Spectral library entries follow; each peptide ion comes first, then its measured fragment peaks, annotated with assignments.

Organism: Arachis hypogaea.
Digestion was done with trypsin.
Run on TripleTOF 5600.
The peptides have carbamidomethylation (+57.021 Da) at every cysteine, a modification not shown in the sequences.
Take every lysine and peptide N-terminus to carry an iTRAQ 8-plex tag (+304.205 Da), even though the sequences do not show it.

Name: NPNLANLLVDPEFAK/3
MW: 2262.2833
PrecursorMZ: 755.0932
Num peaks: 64
136.077 3
141.097 3
143.103 4
145.105 5
147.109 3
175.116 4
191.108 7
201.181 11
203.178 3
215.125 3
219.185 3
219.197 6
221.195 3
227.100 3
229.098 3
255.085 3
259.097 5
262.148 7
305.210 4 whole tag
372.209 3
376.244 10
418.268 3
419.254 13 b1
447.282 3
451.314 11 y1
522.344 4
522.363 2 y2
548.369 3
576.343 3
630.348 3 b3
669.420 4 y3
718.405 4
743.431 4 b4
775.946 4
814.461 3 b5
868.447 3
895.487 5
895.522 11 y5
928.499 4
928.503 4
928.526 8 b6
932.557 3
1010.527 3 y6
1041.582 11
1041.609 5 b7
1041.625 4
1061.573 3
1109.596 5 y7
1132.565 3
1132.615 5
1132.645 5
1203.604 4
1203.645 19
1203.692 4
1203.713 5
1204.678 4 y8-H2O
1289.654 3
1289.713 3
1362.747 4
1365.721 3
1365.781 3
1452.814 3
1507.852 100
1551.855 3
Probability correct: 0.99

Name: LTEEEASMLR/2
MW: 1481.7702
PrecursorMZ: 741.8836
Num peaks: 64
110.070 1
136.076 3
141.102 2
143.108 2
145.098 2
145.111 1
147.107 2
163.111 1
175.117 4 y1
201.185 5
203.183 2
205.195 2
219.194 3
221.195 2
255.087 2
304.231 1
305.207 2
390.301 2 a1
418.292 8 b1
451.315 2
506.272 1 y4
519.339 1 b2
577.311 4 y5
577.328 1
634.348 1
644.284 1
648.381 3 b3
706.354 3 y6
706.381 1
732.897 2
777.425 2 b4
791.397 1
797.395 1
797.422 1
817.383 1 y7-H2O
835.405 3 y7
906.451 2 b5
906.493 2
960.470 2
960.505 1
964.427 2 y8
964.457 1
977.529 1
1009.456 1
1046.484 2
1065.439 2
1065.475 10 y9
1065.509 7
1065.535 4
1066.462 3
1178.559 13
1178.597 12
1178.627 4
1179.526 2
1264.605 3
1317.640 1
1334.671 1
1336.647 1
1336.708 1
1338.664 1
1340.670 2
1340.717 1
1464.734 2
1482.773 100 parent
Probability correct: 0.99

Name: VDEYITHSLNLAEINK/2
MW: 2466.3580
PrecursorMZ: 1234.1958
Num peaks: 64
141.093 19
145.100 19
175.119 10
201.181 37
219.196 33
259.099 11
305.212 10 whole tag
376.245 21
404.280 31 b1
418.294 12
420.250 10
451.314 41 y1
451.335 18
519.295 21
519.315 33 b2
519.332 15
548.348 12
565.352 25 y2
565.373 14
604.366 13
622.389 18
648.346 22 b3
678.429 33
766.453 11
775.418 20
775.467 10
783.407 17
807.490 25 y4
811.388 27
811.424 23 b4
878.518 21 y5
923.486 10
924.489 35 b5
926.478 14
936.519 10
958.504 10
1002.539 17
1003.562 11
1007.527 14 b6-H2O
1024.510 17
1025.567 19
1036.600 12
1071.530 11
1105.632 19 y7
1125.081 19
1162.607 21 b7
1165.638 35
1171.132 27
1171.656 27
1176.737 18
1180.621 16
1225.153 28
1250.629 16
1348.724 10
1362.731 16 b9
1375.770 10
1379.784 11
1380.731 16
1442.793 12
1442.862 12
1489.871 12
1545.877 30
1589.854 14 b11
2467.466 100
Probability correct: 0.99

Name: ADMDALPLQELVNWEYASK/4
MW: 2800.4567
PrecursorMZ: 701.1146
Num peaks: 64
130.065 22
136.076 38 imm(Y)
141.100 21
143.104 15
145.106 22
159.093 48 imm(W)
166.103 85
175.119 22
180.082 51
183.150 16
201.185 36
211.146 19
219.195 24
237.118 17
250.135 56
253.079 18
255.087 32
258.113 16
259.092 22
263.137 100
269.150 37
296.178 27
305.210 19 whole tag
330.210 27
339.212 27
376.249 18 b1
382.200 60
400.209 27
400.223 22
404.273 26
433.254 62
451.321 62 y1
453.216 14
487.316 16
491.276 45 b2
505.318 20
538.355 54 y2
564.317 30
591.302 21
609.380 38 y3
609.400 17
622.317 19 b3
652.305 14
668.377 20
668.406 16
730.430 29
737.318 26
737.337 53 b4
737.354 40
737.380 21
761.412 14
772.468 34
780.368 15
808.339 21
808.371 74 b5
808.415 32
921.457 83 b6
921.497 13
922.487 27
977.450 20
977.497 22
983.620 17
1163.572 19
1182.589 18
Probability correct: 0.99